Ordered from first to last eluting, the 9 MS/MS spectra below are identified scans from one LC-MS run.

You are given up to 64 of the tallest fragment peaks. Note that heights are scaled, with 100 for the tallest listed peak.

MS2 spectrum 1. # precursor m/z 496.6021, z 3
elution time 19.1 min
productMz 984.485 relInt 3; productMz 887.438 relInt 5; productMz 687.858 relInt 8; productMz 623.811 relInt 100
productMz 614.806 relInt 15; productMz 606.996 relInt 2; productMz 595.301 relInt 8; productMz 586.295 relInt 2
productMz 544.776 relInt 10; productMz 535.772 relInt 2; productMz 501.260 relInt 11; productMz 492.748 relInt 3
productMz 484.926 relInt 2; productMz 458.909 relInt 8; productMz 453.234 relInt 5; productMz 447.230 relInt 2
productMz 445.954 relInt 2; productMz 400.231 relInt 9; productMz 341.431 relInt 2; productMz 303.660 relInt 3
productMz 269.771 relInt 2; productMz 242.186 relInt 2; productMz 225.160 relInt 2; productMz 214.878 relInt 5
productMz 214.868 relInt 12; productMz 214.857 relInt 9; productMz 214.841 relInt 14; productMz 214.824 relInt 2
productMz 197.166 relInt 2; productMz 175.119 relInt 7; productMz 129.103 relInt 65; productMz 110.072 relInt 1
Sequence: LKGTSPSSSSRPQR
Confidence in the match: 99%
PTMs: none; Precursor error: -0.5 ppm; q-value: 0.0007; Precursor neutral mass: 1486.784 Da; Order not shown by the fragments: P6-R11, P12-Q13
Peak assignments: {"y1": 175.119, "b2-NH3": 225.160, "b2": 242.186, "y3": 400.231, "y13+++": 458.909, "y9-NH3++": 492.748, "y9++": 501.260, "y10-H2O++": 535.772, "y10++": 544.776, "y11-H2O++": 586.295, "y11++": 595.301, "y12-H2O++": 614.806, "y12++": 623.811, "y13++": 687.858, "y8-NH3": 887.438, "y9-NH3": 984.485}

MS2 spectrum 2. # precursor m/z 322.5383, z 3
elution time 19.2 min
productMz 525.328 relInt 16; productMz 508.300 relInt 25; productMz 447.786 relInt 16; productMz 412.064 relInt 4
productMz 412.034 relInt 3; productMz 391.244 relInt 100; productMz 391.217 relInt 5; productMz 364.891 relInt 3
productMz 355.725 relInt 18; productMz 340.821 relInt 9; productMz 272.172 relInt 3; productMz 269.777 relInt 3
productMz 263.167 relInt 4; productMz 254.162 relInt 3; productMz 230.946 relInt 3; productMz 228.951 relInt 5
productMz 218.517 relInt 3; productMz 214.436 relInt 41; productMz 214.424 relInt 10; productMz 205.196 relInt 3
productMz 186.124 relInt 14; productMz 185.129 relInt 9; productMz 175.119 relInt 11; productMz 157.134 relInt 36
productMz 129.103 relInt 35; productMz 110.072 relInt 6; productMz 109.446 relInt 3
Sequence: ALAGKPRPR
Confidence in the match: 99%
PTMs: none; Precursor error: +0.0 ppm; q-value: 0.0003; Precursor neutral mass: 964.593 Da; Order not shown by the fragments: G4-K5, P6-R7
Peak assignments: {"a2": 157.134, "y1": 175.119, "b2": 185.129, "int(GK)": 186.124, "y2-H2O": 254.162, "y4++": 263.167, "y2": 272.172, "y6++": 355.725, "y7++": 391.244, "y8++": 447.786, "y4-NH3": 508.300, "y4": 525.328}

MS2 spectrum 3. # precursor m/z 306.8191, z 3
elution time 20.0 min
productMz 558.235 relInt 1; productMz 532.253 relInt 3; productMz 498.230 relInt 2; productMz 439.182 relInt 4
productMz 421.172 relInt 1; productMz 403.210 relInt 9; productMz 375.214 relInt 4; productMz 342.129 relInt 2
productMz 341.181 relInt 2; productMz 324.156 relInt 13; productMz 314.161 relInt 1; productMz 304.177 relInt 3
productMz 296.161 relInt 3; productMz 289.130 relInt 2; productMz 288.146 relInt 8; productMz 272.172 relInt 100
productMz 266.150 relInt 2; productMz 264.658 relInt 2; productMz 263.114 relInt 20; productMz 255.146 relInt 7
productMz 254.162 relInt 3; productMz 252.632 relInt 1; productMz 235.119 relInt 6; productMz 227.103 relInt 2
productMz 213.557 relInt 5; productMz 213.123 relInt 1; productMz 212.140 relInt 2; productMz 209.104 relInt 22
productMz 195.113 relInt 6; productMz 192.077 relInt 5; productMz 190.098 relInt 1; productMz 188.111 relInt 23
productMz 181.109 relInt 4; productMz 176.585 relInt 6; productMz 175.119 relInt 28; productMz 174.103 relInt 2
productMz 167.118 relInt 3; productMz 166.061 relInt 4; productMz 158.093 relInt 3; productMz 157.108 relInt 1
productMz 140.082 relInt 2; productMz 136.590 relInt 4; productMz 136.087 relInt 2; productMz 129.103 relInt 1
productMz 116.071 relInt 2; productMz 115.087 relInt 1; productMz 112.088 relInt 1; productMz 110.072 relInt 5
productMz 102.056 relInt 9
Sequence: AHPPEDPR
Confidence in the match: 99%
PTMs: none; Precursor error: -0.1 ppm; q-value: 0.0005; Precursor neutral mass: 917.435 Da; Order not shown by the fragments: A1-H2
Peak assignments: {"Imm-E": 102.056, "Imm-H": 110.072, "Imm-R-NH3": 112.088, "y2++": 136.590, "y1-H2O": 157.108, "y1-NH3": 158.093, "int(PP-CO)": 167.118, "y1": 175.119, "a2": 181.109, "int(PP)": 195.113, "b2": 209.104, "int(PE)": 227.103, "int(HP)": 235.119, "y2-H2O": 254.162, "y2-NH3": 255.146, "y2": 272.172, "b3-H2O": 288.146, "int(PPE)": 324.156, "int(PED)": 342.129, "a4": 375.214, "b4": 403.210, "int(PPED)": 439.182, "y4-H2O": 498.230, "b5": 532.253}

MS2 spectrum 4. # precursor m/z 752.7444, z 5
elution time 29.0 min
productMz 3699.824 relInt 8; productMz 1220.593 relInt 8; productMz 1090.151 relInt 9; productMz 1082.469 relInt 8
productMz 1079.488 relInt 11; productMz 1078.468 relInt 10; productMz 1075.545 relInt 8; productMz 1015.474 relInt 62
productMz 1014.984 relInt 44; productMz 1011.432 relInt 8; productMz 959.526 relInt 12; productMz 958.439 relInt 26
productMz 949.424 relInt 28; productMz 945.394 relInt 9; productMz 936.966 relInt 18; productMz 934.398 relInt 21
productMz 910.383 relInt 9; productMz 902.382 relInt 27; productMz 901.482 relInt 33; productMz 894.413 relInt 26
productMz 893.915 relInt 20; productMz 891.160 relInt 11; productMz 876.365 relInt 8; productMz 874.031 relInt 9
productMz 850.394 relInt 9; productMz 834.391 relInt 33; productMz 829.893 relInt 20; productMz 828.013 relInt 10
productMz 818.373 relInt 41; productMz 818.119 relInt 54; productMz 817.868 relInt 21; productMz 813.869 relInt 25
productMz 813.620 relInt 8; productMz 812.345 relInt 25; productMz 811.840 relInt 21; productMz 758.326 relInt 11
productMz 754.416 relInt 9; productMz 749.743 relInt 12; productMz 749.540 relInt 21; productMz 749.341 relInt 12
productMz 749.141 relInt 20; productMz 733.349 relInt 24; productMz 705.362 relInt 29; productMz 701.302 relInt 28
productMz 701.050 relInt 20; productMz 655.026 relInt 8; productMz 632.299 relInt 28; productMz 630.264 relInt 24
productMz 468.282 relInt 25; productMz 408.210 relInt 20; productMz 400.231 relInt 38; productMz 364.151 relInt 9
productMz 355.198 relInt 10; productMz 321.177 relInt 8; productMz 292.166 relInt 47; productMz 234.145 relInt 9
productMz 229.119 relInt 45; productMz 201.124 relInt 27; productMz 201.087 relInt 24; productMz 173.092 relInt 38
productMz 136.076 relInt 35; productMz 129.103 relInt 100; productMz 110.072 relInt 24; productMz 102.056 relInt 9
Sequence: AEYKPEKLPSHSFEIDHEDADKDEDTTSHSSSK
Confidence in the match: 90%
PTMs: none; Precursor error: +1.0 ppm; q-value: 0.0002; Precursor neutral mass: 3758.686 Da; Order not shown by the fragments: A1-E2, P5-L8, P9-D16, D19-D23, S28-H29, S32-K33
Peak assignments: {"Imm-E": 102.056, "Imm-H": 110.072, "y1-H2O": 129.103, "Imm-Y": 136.076, "a2": 173.092, "b2": 201.087, "y2": 234.145, "y3": 321.177, "int(KPE)": 355.198, "b3": 364.151, "y4": 408.210, "int(PEKL)": 468.282, "y17+++": 630.264, "y6": 632.299, "y7": 733.349, "parent-H2O^5": 749.141, "parent-NH3^5": 749.341, "parent-NH3^5 iso1": 749.540, "parent-NH3^5 iso2": 749.743, "y15++": 811.840, "y15++ iso1": 812.345, "y8": 834.391, "y16++": 876.365, "y25+++": 934.398, "y9": 949.424, "b8": 959.526, "y10": 1078.468, "y29+++": 1090.151}

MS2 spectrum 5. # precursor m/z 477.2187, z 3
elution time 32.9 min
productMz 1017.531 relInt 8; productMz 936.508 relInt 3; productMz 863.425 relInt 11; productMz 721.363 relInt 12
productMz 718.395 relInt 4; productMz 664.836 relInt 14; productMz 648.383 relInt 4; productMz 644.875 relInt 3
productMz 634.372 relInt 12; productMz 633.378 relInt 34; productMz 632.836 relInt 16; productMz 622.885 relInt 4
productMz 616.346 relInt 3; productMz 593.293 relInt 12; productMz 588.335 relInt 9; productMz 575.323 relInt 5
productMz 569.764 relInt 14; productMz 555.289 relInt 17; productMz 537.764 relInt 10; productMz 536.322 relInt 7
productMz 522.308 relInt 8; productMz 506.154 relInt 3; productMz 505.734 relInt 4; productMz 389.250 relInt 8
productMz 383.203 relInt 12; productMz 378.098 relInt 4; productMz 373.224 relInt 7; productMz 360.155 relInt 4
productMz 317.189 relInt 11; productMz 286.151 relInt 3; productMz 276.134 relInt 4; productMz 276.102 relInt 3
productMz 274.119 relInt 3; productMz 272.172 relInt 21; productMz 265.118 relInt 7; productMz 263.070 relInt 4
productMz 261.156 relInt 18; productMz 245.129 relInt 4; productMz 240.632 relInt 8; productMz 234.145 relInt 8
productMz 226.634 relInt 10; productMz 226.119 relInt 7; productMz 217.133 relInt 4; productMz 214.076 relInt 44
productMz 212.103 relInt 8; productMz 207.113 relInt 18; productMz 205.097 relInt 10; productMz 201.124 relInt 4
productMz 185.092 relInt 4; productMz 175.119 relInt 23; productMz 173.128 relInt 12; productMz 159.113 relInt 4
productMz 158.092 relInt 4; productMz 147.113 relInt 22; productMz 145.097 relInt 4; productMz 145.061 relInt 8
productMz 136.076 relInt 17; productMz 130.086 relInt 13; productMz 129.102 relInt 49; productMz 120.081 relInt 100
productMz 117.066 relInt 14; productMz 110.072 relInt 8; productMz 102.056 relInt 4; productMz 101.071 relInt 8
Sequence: GSFGAM[+15.9949]DDPFKNK
Confidence in the match: 99%
PTMs: oxidation on M6; Precursor error: -0.1 ppm; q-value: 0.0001; Precursor neutral mass: 1428.634 Da; Order not shown by the fragments: G1-S2, G4-A5
Peak assignments: {"a2": 117.066, "Imm-F": 120.081, "y1-H2O": 129.102, "y1-NH3": 130.086, "b2": 145.061, "y1": 147.113, "y2": 261.156, "b3-H2O": 274.119, "int(GAM[+15.9949])": 276.102, "int(FGA)": 276.134, "y5++": 317.189, "int(DPF)": 360.155, "int(PFK)": 373.224, "int(M[+15.9949]DD)": 378.098, "y3": 389.250, "y8++": 505.734, "y4": 536.322, "y10-CH4SO++": 537.764, "y10++": 569.764, "y5-NH3": 616.346, "y5": 633.378, "y7": 863.425}

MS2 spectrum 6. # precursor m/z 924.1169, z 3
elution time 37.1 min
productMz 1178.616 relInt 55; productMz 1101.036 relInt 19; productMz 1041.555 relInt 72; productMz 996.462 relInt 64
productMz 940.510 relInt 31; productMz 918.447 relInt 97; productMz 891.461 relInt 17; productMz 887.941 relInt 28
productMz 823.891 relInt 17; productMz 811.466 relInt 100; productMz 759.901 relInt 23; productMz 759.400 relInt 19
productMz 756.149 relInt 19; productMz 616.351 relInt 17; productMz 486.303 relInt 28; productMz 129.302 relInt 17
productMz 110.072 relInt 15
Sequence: KPEASGPEAEPC[+57.0215]PELHTEPVEPLTR
Confidence in the match: 90%
PTMs: carbamidomethylation on C12; Precursor error: +0.3 ppm; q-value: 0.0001; Precursor neutral mass: 2769.329 Da; Order not shown by the fragments: K1-G6, P7-E10, P11-C12, P13-L15, P19-E21, P22-R25
Peak assignments: {"Imm-H": 110.072, "y4": 486.303, "y13++": 759.400, "y13++ iso1": 759.901, "y7": 811.466, "y15++": 887.941, "parent-NH3+++": 918.447, "y8": 940.510, "b10": 996.462, "y9": 1041.555, "y19++": 1101.036, "y10": 1178.616}

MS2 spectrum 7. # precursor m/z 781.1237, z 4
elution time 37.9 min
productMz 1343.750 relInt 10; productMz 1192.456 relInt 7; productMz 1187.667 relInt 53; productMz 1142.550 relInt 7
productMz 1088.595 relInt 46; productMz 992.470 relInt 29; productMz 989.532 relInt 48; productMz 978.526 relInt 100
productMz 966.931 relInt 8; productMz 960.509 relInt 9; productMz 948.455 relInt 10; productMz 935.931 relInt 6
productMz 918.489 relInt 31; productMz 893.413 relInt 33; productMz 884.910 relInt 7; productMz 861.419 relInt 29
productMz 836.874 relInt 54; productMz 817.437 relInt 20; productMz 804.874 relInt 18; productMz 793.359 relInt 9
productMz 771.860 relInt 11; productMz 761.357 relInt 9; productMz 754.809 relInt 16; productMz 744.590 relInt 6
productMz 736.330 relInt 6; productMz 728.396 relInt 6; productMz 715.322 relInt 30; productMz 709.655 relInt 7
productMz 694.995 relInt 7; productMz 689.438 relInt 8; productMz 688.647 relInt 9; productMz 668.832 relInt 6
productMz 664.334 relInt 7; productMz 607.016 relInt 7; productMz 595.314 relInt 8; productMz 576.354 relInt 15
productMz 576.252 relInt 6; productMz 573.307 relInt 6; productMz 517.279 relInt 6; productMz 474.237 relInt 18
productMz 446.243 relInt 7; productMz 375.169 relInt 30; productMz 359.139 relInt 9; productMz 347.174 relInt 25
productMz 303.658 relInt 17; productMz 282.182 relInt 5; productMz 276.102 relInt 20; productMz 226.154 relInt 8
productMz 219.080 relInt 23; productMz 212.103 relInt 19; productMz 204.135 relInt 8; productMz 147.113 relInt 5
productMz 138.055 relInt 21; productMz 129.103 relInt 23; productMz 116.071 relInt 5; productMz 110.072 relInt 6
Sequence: KPGPPVLSSDPNM[+15.9949]LSNEEAGHHFEQM[+15.9949]LK
Confidence in the match: 90%
PTMs: oxidation on M13 and oxidation on M26; Precursor error: +0.4 ppm; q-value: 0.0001; Precursor neutral mass: 3120.466 Da; Order not shown by the fragments: K1-P2, G3-V6, S8-D10, P11-N12, E17-A19, G20-H21, H22-F23, E24-L27
Peak assignments: {"Imm-H": 110.072, "y1-H2O": 129.103, "y1": 147.113, "b2": 226.154, "int(PNM[+15.9949])": 359.139, "int(NM[+15.9949]L)": 375.169, "y4-H2O": 517.279, "b6": 576.354, "b12++": 595.314, "y5": 664.334, "b13++": 668.832, "b7": 689.438, "y18+++": 715.322, "y12++": 736.330, "y13-CH4SO++": 761.357, "y13++": 793.359, "y14-CH4SO++": 804.874, "y14++": 836.874, "y15-CH4SO++": 861.419, "y15-NH3++": 884.910, "y15++": 893.413, "y7": 948.455, "b10-H2O": 960.509, "y16++": 966.931, "b10": 978.526, "b27+++": 992.470, "y9": 1142.550}

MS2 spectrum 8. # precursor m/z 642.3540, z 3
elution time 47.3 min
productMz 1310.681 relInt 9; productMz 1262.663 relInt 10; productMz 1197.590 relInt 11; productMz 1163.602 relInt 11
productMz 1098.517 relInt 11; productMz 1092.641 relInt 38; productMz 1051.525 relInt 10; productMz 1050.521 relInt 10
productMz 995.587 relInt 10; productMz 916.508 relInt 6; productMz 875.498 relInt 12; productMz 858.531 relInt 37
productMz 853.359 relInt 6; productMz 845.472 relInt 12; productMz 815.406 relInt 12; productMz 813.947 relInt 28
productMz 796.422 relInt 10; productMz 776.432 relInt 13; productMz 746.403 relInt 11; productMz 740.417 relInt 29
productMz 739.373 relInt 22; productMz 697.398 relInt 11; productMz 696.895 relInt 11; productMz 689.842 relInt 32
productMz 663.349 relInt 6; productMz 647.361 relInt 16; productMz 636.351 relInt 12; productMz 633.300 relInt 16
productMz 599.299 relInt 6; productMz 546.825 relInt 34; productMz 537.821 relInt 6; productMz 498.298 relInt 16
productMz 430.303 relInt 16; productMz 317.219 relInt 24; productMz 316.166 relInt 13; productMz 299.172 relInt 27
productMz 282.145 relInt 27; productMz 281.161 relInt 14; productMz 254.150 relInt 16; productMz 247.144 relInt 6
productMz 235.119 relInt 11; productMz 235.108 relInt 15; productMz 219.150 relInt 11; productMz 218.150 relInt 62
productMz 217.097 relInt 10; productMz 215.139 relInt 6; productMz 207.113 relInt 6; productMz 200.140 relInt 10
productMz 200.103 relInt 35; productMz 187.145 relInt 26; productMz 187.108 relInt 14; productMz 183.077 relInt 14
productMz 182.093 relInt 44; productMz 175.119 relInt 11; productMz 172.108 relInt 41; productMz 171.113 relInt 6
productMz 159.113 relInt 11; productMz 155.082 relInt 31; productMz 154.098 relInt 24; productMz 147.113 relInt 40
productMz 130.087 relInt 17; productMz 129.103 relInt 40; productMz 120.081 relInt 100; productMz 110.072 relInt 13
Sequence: QAVFSVSNPHSEIVLVAK
Confidence in the match: 99%
PTMs: none; Precursor error: -0.9 ppm; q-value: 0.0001; Precursor neutral mass: 1924.040 Da; Order not shown by the fragments: Q1-A2, S7-N8, S11-V14
Peak assignments: {"Imm-H": 110.072, "Imm-F": 120.081, "y1-H2O": 129.103, "y1-NH3": 130.087, "y1": 147.113, "y3++": 159.113, "int(AV)": 171.113, "a2": 172.108, "b2-H2O": 182.093, "b2-NH3": 183.077, "int(SV)": 187.108, "b2": 200.103, "y2-H2O": 200.140, "int(FS-CO)": 207.113, "int(FS-H2O)": 217.097, "y2": 218.150, "int(VF-CO)": 219.150, "int(FS)": 235.108, "int(PH)": 235.119, "int(VF)": 247.144, "b3-H2O": 281.161, "b3-NH3": 282.145, "b3": 299.172, "y3": 317.219, "y4": 430.303, "y9++": 498.298, "y10-H2O++": 537.821, "y10++": 546.825, "b12-H2O++": 633.300, "parent-H2O+++": 636.351, "y12++": 647.361, "int(PHSEIV)": 663.349, "b13-H2O++": 689.842, "y13++": 696.895, "y13++ iso1": 697.398, "b14-H2O++": 739.373, "y14++": 740.417, "y15++": 813.947, "b8-H2O": 815.406, "y8": 858.531, "y9": 995.587, "y10": 1092.641}

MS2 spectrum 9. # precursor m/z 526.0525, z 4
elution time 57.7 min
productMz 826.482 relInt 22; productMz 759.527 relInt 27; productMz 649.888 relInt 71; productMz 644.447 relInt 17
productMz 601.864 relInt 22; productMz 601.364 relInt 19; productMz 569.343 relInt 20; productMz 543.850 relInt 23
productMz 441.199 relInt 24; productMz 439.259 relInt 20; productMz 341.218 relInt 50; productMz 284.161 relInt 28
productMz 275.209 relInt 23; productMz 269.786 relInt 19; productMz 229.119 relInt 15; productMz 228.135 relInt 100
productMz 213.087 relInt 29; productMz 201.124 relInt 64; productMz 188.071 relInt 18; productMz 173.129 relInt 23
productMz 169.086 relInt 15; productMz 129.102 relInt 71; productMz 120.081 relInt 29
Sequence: LNLFSLDPDIDTLKLQKK
Confidence in the match: 90%
PTMs: none; Precursor error: -1.0 ppm; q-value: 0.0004; Precursor neutral mass: 2100.181 Da; Order not shown by the fragments: L1-N2, F4-D7, I10-L13, K14-Q16
Peak assignments: {"Imm-F": 120.081, "y1-H2O": 129.102, "int(SL-CO)": 173.129, "int(SL)": 201.124, "int(DP)": 213.087, "b2": 228.135, "int(LD)": 229.119, "y2": 275.209, "b3": 341.218, "int(LDPD)": 441.199, "y9++": 543.850, "y10++": 601.364, "y10++ iso1": 601.864, "y5": 644.447, "y11++": 649.888}

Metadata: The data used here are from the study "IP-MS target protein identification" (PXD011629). Conditions of this sample: material: SDS-PAGE gel band of immunoprecipitate; treatment: immunoprecipitation with monoclonal antibody; extract: antibody pull-down, in-gel digest. Digestion enzyme: trypsin. Precursor fragmentation: HCD.